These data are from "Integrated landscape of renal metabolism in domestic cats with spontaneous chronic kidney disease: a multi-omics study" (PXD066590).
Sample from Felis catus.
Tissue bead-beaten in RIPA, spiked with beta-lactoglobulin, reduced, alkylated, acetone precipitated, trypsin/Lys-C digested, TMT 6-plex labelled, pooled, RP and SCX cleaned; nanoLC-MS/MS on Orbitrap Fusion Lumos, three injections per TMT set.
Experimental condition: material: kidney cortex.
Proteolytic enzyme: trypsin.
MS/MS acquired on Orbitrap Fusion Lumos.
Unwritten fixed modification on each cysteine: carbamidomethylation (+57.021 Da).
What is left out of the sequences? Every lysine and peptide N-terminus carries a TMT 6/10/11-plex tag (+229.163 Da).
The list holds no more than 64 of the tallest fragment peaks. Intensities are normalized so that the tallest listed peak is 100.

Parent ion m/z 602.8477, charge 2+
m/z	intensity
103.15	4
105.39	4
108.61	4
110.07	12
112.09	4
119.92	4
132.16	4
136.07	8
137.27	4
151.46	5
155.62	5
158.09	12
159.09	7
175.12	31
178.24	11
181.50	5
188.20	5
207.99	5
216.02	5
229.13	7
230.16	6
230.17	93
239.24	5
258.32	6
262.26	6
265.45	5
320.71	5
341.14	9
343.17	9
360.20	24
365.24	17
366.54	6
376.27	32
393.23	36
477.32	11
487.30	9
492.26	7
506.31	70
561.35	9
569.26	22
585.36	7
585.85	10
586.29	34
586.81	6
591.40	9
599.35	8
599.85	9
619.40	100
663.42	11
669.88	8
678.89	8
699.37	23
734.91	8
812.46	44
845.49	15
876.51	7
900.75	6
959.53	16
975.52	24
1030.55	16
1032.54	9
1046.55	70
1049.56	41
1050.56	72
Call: YLLPENAR (99%)
Modified residues: only the fixed ones | Elemental formula: C52[13C]4H90N13[15N]O15 | Calculated mass: 1203.6815 Da | Error: -0.5 ppm | Cleavages seen: 6 of 7 | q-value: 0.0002 | Protein: All-trans-retinol 13,14-reductase (RETSAT, A0ABI7W0M5)
Assignments:
103.15	4	?
105.39	4	?
108.61	4	?
110.07	12	?
112.09	4	Imm-R-NH3
119.92	4	?
132.16	4	?
136.07	8	Imm-Y
137.27	4	?
151.46	5	?
155.62	5	?
158.09	12	y1-NH3
159.09	7	?
175.12	31	y1
178.24	11	?
181.50	5	?
188.20	5	?
207.99	5	?
216.02	5	?
229.13	7	y2-NH3
230.16	6	?
230.17	93	whole tag
239.24	5	?
258.32	6	?
262.26	6	?
265.45	5	?
320.71	5	?
341.14	9	int(PEN)
343.17	9	y3-NH3
360.20	24	y3
365.24	17	a1
366.54	6	?
376.27	32	?
393.23	36	b1
477.32	11	?
487.30	9	?
492.26	7	?
506.31	70	b2
561.35	9	?
569.26	22	y5-NH3
585.36	7	?
585.85	10	?
586.29	34	y5
586.81	6	?
591.40	9	a3
599.35	8	?
599.85	9	?
619.40	100	b3
663.42	11	?
669.88	8	?
678.89	8	?
699.37	23	y6
734.91	8	?
812.46	44	y7
845.49	15	b5
876.51	7	?
900.75	6	?
959.53	16	b6
975.52	24	?
1030.55	16	?
1032.54	9	?
1046.55	70	?
1049.56	41	?
1050.56	72	?